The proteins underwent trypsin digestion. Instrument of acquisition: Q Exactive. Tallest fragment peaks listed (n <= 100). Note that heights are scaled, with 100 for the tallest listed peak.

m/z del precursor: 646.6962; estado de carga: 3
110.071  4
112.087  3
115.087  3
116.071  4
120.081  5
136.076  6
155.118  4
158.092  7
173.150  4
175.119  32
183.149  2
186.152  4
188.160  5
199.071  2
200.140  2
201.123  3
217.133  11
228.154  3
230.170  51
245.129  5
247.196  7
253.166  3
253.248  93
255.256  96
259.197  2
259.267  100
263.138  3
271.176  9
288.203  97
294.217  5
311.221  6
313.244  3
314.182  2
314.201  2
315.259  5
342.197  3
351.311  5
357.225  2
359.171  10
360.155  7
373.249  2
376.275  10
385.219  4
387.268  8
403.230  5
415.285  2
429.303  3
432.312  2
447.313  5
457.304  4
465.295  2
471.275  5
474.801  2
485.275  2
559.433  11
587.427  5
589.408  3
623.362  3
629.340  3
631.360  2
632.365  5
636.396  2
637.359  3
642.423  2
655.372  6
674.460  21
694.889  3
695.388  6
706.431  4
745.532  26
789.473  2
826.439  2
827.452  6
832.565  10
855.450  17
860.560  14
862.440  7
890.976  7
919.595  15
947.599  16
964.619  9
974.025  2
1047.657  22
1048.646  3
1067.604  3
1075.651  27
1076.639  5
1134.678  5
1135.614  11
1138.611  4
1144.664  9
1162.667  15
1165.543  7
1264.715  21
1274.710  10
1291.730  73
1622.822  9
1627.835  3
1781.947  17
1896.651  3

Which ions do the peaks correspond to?
175.119: y1 +R
288.203: y2 +L
862.440: y7
1165.543: y10 +SSE
587.427: b1 +(tmt)-K(tmt)
294.217: b1²⁺
674.460: b2 +S
387.268: b3²⁺ +V
860.560: b4 +S
947.599: b5 +S
1076.639: b6 +E
695.388: b9²⁺ +SEP
158.092: y1-NH3
271.176: y2-NH3
385.219: y3-NH3
629.340: y5-NH3
465.295: b5-H2O²⁺
1274.710: b8-H2O
559.433: a1
745.532: a3
832.565: a4
919.595: a5
1048.646: a6
359.171: internal PFN
112.087: imm. R-NH3
120.081: imm. F
230.170: whole tag

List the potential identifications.
(tmt)-K(tmt)SVSSESEPFNLR
Assignment confidence: 99%

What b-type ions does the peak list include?
b1, b2, b3, b4, b5, b6 and b9.

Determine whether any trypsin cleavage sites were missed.
Uncut after K1; total 1.